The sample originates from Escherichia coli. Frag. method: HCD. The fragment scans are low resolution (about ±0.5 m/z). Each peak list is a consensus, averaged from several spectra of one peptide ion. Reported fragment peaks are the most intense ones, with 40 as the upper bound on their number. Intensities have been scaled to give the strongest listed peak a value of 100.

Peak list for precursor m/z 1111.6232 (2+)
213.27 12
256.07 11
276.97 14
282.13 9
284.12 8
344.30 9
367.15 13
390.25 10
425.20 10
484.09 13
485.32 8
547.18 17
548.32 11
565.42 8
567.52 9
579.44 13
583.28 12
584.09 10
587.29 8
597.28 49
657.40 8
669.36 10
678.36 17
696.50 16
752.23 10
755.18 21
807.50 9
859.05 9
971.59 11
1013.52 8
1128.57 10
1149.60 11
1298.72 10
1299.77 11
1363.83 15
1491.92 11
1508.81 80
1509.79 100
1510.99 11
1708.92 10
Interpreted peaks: 657.40 -> y6+, 971.59 -> y9+ +QAD, 1298.72 -> y12+ +AQQ, 1508.81 -> y14+ +PL, 755.18 -> y14++, 1708.92 -> y16+ +TV, 213.27 -> b2+ +VI, 1491.92 -> y14-NH3+, 425.20 -> b4-H2O+, 597.28 -> b6-H2O+, 696.50 -> b7-H2O+, 587.29 -> a6+
Proposed peptides:
1) VIETATVPLAQQQADALLNVK (prob. 0.90)
Intensity explained: 39%
Source protein: Oligopeptide transport ATP-binding protein OppD (oppD, P76027)
Protein positions: 3-23
Protein's organism: Escherichia coli
Order not shown by the fragments: V1-I2, E3-A5, T6-V7, P8-L9, A10-Q12, Q13-D15, A16-K21